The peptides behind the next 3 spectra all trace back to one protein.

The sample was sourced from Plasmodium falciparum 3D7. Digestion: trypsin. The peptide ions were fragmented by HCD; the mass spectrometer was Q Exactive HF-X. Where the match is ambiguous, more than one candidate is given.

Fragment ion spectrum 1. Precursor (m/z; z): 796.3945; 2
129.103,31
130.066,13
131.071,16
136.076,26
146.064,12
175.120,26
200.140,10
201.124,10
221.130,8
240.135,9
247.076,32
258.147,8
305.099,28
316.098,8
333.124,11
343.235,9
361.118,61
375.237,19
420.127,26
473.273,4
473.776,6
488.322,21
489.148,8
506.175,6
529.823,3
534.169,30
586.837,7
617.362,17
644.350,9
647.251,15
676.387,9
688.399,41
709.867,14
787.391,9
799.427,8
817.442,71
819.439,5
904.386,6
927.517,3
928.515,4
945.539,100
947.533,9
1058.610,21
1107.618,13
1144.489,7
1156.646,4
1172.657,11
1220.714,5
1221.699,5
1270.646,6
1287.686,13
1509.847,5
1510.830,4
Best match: (+42.01)-MMDNIKEAEISLR
Certainty: 99%
Fragment matches: y1 at 175.120, y3 at 375.237, y4 at 488.322, y5 at 617.362, y6 at 688.399, y7 at 817.442, y8 at 945.539, y8++ at 473.273, y9 at 1058.610, y9++ at 529.823, y10 at 1172.657, y10++ at 586.837, y11 at 1287.686, y11++ at 644.350, y12++ at 709.867, b2 at 305.099, b3 at 420.127, b4 at 534.169, b5 at 647.251, b7 at 904.386, y7-H2O at 799.427, y8-H2O at 927.517, y8-NH3 at 928.515, y11-NH3 at 1270.646, a1 at 146.064, a4 at 506.175, prec-H2O++ at 787.391, internal-IS at 201.124, internal-KE-H2O at 240.135, internal-MD at 247.076, internal-KE at 258.147, internal-MDN at 361.118

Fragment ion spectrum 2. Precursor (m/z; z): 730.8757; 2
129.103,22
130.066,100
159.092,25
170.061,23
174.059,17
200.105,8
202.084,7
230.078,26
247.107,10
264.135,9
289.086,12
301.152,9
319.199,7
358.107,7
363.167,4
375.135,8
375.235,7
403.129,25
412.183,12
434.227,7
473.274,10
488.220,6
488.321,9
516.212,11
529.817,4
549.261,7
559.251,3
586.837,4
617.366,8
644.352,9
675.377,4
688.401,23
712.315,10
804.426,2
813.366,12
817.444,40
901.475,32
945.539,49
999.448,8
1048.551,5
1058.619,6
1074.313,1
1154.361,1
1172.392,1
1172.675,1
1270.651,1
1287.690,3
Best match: (+42.01)-MDNIKEAEISLR
Certainty: 99%
Fragment matches: y3 at 375.235, y4 at 488.321, y5 at 617.366, y6 at 688.401, y7 at 817.444, y8 at 945.539, y8++ at 473.274, y9 at 1058.619, y9++ at 529.817, y10 at 1172.675, y10++ at 586.837, y11 at 1287.690, y11++ at 644.352, b1 at 174.059, b2 at 289.086, b3 at 403.129, b4 at 516.212, a3 at 375.135, a4 at 488.220, internal-DN-CO at 202.084, internal-DN at 230.078

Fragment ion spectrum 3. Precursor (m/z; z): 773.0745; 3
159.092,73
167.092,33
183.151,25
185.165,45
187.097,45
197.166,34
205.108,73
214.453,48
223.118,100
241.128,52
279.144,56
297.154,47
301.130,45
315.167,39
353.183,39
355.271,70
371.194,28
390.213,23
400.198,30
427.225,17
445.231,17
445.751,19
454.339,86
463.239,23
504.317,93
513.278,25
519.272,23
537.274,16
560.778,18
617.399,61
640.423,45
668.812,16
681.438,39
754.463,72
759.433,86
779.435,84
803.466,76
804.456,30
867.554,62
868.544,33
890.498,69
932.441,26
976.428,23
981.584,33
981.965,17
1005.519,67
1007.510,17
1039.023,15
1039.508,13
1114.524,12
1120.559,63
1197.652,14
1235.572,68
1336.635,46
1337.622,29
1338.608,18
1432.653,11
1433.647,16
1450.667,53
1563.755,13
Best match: KLIVWNINTDDDSGEIGTAKK
Certainty: 99%
Fragment matches: y5 at 504.317, y6 at 617.399, y8 at 803.466, y9 at 890.498, y9++ at 445.751, y10 at 1005.519, y11 at 1120.559, y11++ at 560.778, y12 at 1235.572, y13 at 1336.635, y13++ at 668.812, y14 at 1450.667, y15 at 1563.755, y17++ at 932.441, y18++ at 981.965, b3 at 355.271, b4 at 454.339, b5 at 640.423, b6 at 754.463, b7 at 867.554, b8 at 981.584, b10 at 1197.652, y14-H2O at 1432.653, y14-NH3 at 1433.647, internal-WN at 301.130, internal-VWN at 400.198, imm. W at 159.092

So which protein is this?
Receptor for activated c kinase (PF3D7_0826700, Q8IBA0).

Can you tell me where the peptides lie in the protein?
MMDNIKEAEISLR (1-13), MDNIKEAEISLR (2-13), KLIVWNINTDDDSGEIGTAKK (46-66).

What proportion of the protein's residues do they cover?
The coverage comes to 34 of 323 residues, or 11%.